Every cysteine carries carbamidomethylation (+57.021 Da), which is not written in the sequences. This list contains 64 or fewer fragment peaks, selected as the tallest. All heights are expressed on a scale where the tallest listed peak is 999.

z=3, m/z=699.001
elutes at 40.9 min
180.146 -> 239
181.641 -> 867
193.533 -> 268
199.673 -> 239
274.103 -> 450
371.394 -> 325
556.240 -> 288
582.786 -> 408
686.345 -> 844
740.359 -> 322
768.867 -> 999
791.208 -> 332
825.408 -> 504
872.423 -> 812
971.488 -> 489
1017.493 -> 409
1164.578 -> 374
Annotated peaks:
y9 1017.493
y10 +F 1164.578
y10++ 582.786
y13++ +SID 740.359
y14++ +G 768.867
y15++ +L 825.408
b3 +ASD 274.103
Peptide matches:
1) ASDATLGSIDFGDDENIAKR (prob. 0.90)
Modified residues: none; Chemical formula: C87H139N25O35; Theoretical neutral mass: 2093.9865 Da; Explained intensity: 42%; Backbone bonds with an ion: 6 of 19; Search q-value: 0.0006; Protein match: Metal resistance protein YCF1 (YCF1, P39109); Residues: 907-926; Species: Saccharomyces cerevisiae; Observed mass: 2093.981 Da; Residues the ladder does not order: A1-D3, A4-T5, S8-D10, G12-R20

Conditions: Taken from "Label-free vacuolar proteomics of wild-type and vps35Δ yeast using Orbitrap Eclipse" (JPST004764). In terms of species, the sample is from Saccharomyces cerevisiae. Sample details: strain: BY4741; material: isolated vacuoles; genotype: wild type; time: stationary phase. Cleaved with trypsin. Spectra were acquired by HCD fragmentation; the instrument was Orbitrap Eclipse.